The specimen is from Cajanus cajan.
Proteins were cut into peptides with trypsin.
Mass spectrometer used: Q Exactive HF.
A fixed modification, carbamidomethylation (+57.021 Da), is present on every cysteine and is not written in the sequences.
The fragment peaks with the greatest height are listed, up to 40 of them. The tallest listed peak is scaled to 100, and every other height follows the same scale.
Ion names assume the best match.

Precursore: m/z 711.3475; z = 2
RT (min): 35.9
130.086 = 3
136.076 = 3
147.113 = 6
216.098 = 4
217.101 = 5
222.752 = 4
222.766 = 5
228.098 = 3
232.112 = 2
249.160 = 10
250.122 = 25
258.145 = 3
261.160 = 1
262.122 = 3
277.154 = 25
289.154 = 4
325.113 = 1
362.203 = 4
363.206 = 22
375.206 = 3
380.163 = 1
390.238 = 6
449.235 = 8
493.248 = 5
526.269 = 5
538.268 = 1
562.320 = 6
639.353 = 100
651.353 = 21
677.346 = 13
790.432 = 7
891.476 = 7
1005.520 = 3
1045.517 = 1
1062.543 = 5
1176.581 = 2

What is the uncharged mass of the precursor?
Take the m/z, subtract 1.00728, multiply what remains by 2, and you get 1420.680 Da.

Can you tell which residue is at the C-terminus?
Lysine [K].

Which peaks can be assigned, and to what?
147.113 → y1
362.203 → y3
449.235 → y4
562.320 → y5
677.346 → y6
790.432 → y7
891.476 → y8
1005.520 → y9
1062.543 → y10
1176.581 → y11
130.086 → y1-NH3
258.145 → y2-NH3
1045.517 → y10-NH3
228.098 → b3-H2O

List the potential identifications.
* GSTNGNTIDLSSQK, confident

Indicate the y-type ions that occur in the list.
y1, y3, y4, y5, y6, y7, y8, y9, y10 and y11.